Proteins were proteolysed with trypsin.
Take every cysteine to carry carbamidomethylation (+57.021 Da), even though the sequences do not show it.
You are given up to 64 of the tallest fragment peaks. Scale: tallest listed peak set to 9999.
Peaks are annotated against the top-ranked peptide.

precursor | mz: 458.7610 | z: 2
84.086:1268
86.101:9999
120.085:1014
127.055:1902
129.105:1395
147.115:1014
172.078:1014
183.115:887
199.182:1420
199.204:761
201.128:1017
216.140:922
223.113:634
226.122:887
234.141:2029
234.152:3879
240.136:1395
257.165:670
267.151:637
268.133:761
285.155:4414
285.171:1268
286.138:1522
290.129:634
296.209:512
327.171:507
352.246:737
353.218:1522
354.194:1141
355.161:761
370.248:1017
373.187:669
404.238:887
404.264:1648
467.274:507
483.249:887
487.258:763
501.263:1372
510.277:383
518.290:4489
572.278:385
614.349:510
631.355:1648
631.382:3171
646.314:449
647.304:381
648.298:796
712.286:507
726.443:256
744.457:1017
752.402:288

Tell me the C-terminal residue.
It is lysine (K).

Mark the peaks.
147.115: y1
234.141: y2
518.290: y5
631.382: y6
744.457: y7
286.138: b3
501.263: y5-NH3
614.349: y6-NH3
726.443: y7-H2O
268.133: b3-H2O
752.402: b8-H2O
285.155: int. ING

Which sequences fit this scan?
GDIINGISK, confident, 98%

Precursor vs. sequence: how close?
m/z (calc) = 458.7585; error = +5.3 ppm.

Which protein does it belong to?
Phospho-2-dehydro-3-deoxyheptonate aldolase (RGC53_02230, A0AAW8XEU9, Helicobacter pylori), residues 135 to 143; number of other genes with the same peptide: 32.

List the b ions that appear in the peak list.
b3.

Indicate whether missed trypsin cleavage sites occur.
The peptide contains none.